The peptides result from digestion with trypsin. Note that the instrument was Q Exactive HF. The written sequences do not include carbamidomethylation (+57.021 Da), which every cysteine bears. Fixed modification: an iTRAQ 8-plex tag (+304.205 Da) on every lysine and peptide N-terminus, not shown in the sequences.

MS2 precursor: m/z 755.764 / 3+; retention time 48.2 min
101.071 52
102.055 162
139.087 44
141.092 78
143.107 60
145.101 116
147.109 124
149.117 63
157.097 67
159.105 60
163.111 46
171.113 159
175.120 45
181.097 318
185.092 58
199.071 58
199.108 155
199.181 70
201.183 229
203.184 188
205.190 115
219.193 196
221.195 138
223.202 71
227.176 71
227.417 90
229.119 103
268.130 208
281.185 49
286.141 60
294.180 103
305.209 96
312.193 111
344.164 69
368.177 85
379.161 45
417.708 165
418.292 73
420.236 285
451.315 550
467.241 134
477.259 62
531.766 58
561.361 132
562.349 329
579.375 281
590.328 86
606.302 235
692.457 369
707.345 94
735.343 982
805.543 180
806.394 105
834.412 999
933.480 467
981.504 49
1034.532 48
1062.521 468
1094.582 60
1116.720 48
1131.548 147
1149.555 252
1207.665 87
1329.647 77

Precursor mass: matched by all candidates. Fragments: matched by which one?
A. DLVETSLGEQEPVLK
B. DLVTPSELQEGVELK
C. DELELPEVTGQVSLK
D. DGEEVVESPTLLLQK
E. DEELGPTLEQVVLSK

It is D, DGEEVVESPTLLLQK. Compare the matched b and y ions: 2 for A, 2 for B, 2 for C, 13 for D and 2 for E.

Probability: 99%
What each peak is: Q immonium = 101.07; E immonium = 102.06; SP-CO internal = 157.10; PT-CO internal = 171.11; PT-H2O internal = 181.10; SP internal = 185.09; PT internal = 199.11; LL-CO internal = 199.18; LL internal = 227.18; EV internal = 229.12; SPT-H2O internal = 268.13; SPT internal = 286.14; PTL-H2O internal = 294.18; PTL internal = 312.19; b1 = 420.24; y1 = 451.32; b2 = 477.26; y2-H2O = 561.36; y2-NH3 = 562.35; y2 = 579.38; b3 = 606.30; y3 = 692.46; a4 = 707.35; b4 = 735.34; y4 = 805.54; b5 = 834.41; b6 = 933.48; a7 = 1034.53; b7 = 1062.52; y7 = 1116.72; b8-H2O = 1131.55; b8 = 1149.56; b10-H2O = 1329.65